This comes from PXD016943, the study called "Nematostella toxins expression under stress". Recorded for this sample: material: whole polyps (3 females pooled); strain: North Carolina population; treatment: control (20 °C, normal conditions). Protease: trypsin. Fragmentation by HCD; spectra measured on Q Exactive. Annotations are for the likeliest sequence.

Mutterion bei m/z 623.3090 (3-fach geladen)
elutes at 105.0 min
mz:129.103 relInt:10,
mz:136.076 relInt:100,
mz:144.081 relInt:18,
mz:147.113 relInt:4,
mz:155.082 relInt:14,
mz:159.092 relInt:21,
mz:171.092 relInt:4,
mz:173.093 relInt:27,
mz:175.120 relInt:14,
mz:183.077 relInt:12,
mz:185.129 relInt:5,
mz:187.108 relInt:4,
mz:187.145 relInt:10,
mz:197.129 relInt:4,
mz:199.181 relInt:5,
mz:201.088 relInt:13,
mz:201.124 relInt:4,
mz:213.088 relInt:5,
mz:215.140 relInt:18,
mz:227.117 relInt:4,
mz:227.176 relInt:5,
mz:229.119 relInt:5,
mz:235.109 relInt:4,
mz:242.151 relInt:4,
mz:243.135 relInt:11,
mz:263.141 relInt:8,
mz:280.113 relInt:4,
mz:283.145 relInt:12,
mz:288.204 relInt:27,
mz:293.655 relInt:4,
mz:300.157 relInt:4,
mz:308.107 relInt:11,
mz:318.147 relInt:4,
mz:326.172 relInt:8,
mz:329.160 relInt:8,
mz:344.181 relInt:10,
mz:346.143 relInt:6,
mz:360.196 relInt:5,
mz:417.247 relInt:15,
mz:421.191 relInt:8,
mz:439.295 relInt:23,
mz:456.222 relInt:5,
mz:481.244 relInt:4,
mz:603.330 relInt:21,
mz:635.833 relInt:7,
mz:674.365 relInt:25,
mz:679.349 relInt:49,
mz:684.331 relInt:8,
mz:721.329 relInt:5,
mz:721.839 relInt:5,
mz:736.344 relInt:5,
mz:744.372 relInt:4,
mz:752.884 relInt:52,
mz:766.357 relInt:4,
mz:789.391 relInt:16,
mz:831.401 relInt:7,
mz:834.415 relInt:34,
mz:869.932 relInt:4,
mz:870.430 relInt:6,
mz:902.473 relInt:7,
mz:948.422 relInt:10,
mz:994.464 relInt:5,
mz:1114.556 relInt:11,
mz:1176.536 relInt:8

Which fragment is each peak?
- Imm-Y, 136.076
- Imm-W, 159.092
- a2+, 173.093
- y1+, 175.120
- b2-H2O+, 183.077
- b2+, 201.088
- DI-CO internal, 201.124
- PD internal, 213.088
- EL-CO internal, 215.140
- DI internal, 229.119
- AY internal, 235.109
- EL internal, 243.135
- y2+, 288.204
- y4-NH3++, 293.655
- IDA internal, 300.157
- PDI internal, 326.172
- b3-H2O+, 346.143
- y3+, 417.247
- SRPD internal, 456.222
- y4+, 603.330
- y10++, 635.833
- y5+, 674.365
- y11++, 679.349
- b6-H2O+, 736.344
- y12-NH3++, 744.372
- y12++, 752.884
- y6+, 789.391
- y13++, 834.415
- y14++, 869.932
- y14++ isotope, 870.430
- y7+, 902.473
- b8-H2O+, 948.422
- y9+, 1114.556
- b10-H2O+, 1176.536

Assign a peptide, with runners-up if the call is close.
1) EAYFSRPDIDAWELR - 99%

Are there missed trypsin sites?
There are none.

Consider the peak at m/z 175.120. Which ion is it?
The annotation at m/z 175.120 is y1+, which stands for the last residue (R), charge 1+.